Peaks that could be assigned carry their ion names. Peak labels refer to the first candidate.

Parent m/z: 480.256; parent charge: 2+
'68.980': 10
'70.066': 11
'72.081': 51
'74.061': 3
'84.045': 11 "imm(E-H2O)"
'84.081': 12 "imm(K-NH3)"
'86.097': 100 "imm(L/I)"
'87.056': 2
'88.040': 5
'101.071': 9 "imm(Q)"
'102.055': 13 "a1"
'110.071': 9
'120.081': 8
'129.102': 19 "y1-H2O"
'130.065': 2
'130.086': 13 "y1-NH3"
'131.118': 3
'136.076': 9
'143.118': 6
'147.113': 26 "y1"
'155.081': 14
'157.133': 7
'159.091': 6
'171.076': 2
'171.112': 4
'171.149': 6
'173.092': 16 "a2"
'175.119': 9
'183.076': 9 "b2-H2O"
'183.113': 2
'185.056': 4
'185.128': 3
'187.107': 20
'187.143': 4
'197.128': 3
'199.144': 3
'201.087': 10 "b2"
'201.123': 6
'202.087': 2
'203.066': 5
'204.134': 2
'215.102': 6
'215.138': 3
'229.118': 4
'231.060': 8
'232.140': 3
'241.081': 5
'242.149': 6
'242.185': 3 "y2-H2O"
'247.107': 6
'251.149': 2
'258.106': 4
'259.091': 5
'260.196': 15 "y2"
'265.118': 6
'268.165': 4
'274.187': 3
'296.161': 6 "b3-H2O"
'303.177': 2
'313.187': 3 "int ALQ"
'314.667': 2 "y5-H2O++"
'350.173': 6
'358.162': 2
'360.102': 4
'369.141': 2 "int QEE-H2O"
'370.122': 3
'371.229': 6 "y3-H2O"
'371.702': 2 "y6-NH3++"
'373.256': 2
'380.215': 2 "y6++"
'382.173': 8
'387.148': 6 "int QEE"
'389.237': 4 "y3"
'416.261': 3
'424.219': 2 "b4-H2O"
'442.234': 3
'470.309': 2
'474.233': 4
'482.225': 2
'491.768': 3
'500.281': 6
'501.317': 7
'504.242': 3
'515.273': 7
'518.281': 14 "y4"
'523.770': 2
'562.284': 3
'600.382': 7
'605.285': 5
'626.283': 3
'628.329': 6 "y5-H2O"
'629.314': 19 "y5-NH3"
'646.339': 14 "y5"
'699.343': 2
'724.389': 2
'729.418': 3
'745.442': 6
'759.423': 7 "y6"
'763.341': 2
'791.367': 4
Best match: EALQEEIK - 0.65; or EALQEELK - 0.30
Neutral mass: 958.497 Da
Probably co-isolated: DDEVQVVR/2 at m/z 480.24, with y1 175.119 | b2 231.060 | y2 274.187 | b3 360.102 | y3 373.256 | y4 501.317 | y5 600.382

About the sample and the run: The sample was sourced from Danio rerio. Digestion was done with trypsin. For these measurements the instrument was Q Exactive.